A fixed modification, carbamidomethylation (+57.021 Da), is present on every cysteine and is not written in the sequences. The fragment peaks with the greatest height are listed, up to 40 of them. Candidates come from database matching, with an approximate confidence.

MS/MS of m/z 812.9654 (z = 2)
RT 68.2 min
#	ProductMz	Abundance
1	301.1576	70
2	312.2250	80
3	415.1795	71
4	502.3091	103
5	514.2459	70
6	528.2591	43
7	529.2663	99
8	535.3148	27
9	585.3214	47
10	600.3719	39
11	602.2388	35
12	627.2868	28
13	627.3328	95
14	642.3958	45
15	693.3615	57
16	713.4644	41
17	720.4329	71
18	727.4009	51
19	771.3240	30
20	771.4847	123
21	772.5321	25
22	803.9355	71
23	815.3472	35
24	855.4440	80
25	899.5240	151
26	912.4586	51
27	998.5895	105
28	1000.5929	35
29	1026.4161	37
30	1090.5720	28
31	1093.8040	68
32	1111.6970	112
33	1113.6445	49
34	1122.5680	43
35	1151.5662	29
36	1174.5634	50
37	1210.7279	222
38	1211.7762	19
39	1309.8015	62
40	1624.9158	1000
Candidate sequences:
1. DAEVVLVEGLVPTRK (secure)
Modifications: none
Calculated monoisotopic mass: 1623.9196 Da
Backbone bonds with an ion: 8 of 14
Protein match: Phosphate acetyltransferase (pta, P0A9M8)
Position in protein: 101-115
Species: Escherichia coli
Neutral mass: 1623.916 Da
Order not fixed by the main ion series: D1-E3, V11-K15
Assigned peaks:
mz,ion
600.3719,y5
713.4644,y6
899.5240,y8
998.5895,y9
1111.6970,y10
1210.7279,y11
1309.8015,y12
415.1795,b4
514.2459,b5
627.3328,b6
855.4440,b8
912.4586,b9
1624.9158,parent
312.2250,int. VVL

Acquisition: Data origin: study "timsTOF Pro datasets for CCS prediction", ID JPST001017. The specimen is from Escherichia coli. Tryptic digest of Escherichia coli proteins was fractionated by strong cation exchange (SCX) StageTips and measured on a trapped ion mobility instrument. The data serve to test a model that predicts peptide collision cross section (CCS) values. The enzyme used for digestion was trypsin. Data were collected on timsTOF Pro.